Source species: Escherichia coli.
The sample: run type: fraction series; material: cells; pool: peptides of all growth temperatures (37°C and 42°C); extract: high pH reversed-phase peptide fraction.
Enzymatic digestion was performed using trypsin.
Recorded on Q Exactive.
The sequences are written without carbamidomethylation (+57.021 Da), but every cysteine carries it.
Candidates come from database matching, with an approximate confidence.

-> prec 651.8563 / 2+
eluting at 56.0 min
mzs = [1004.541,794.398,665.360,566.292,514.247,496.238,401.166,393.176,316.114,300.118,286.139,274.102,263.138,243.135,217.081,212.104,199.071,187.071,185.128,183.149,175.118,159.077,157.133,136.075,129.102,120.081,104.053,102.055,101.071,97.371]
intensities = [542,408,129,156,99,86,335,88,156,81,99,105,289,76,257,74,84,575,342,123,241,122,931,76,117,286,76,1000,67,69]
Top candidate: AINPLEVEYVR - 0.99
PTMs: none
Elemental formula: C59H95N15O18
Theoretical neutral mass: 1301.6980 Da
Mass error: +0.1 ppm
Intensity explained: 54%
Backbone bonds with an ion: 6 of 10
From protein: Flagellar motor switch protein FliM (fliM, P06974)
Position in protein: 171-181
Precursor neutral mass: 1301.698 Da
Fragment assignments:
E immonium: 102.055
Y immonium: 136.075
a2: 157.133
y1: 175.118
b2: 185.128
y4: 566.292
y5: 665.360
y6: 794.398
y8: 1004.541